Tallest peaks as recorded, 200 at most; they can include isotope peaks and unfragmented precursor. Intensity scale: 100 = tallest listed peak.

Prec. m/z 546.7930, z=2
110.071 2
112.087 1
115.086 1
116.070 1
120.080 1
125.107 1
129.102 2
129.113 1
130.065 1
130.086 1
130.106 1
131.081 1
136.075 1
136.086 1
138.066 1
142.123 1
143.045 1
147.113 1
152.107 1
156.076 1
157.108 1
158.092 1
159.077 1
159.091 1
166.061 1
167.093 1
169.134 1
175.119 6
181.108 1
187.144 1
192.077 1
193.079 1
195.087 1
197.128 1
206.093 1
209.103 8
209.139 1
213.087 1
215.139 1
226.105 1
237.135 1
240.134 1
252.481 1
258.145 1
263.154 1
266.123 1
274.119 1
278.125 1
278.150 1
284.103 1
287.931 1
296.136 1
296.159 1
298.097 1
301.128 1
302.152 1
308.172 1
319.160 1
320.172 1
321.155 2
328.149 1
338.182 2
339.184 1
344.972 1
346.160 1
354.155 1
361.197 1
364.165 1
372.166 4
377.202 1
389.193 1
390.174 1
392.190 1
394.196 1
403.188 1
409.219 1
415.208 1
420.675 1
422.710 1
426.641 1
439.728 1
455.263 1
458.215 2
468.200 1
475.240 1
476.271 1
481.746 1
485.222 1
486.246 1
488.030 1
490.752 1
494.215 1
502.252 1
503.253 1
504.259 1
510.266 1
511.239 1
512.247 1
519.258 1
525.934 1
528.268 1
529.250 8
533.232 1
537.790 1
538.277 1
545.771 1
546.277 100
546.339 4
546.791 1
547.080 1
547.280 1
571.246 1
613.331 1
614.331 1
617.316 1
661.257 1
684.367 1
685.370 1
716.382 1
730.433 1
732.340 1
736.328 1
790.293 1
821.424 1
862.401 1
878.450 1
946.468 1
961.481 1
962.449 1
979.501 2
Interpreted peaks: y1-H2O = 129.10; imm(H) = 110.07; y9 = 979.50; internal HVT = 338.18; y6 = 684.37; y8 = 878.45; y1 = 147.11; y7 = 821.42; parent^2 = 546.79; y1-NH3 = 130.09; y5 = 613.33; y3 = 377.20; b6 = 617.32; y8^2 = 439.73; a2 = 187.14; y9-H2O = 961.48; b2 = 215.14; y2-H2O = 258.15; b7 = 716.38; b4 = 409.22; parent-H2O^2 = 537.79; b9 = 946.47; y4 = 476.27; internal HAH = 346.16; parent-NH3^2 = 538.28; internal GHA = 266.12; internal AHV = 308.17; internal HVT-H2O = 320.17; internal TGH = 296.14; b2-H2O = 197.13; internal TGH-H2O = 278.13; y6 13C = 685.37; y5 13C = 614.33; internal HVT 13C = 339.18
Best candidate: LTGHAHVTEK
Match probability: 0.99
Other contenders: none in contention
Precursor error: -0.8 ppm | Bond coverage: 8 of 9 | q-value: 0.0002 | Precursor neutral mass: 1091.571 Da

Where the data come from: Enzyme used for proteolysis: trypsin. Acquired on Orbitrap Exploris 480.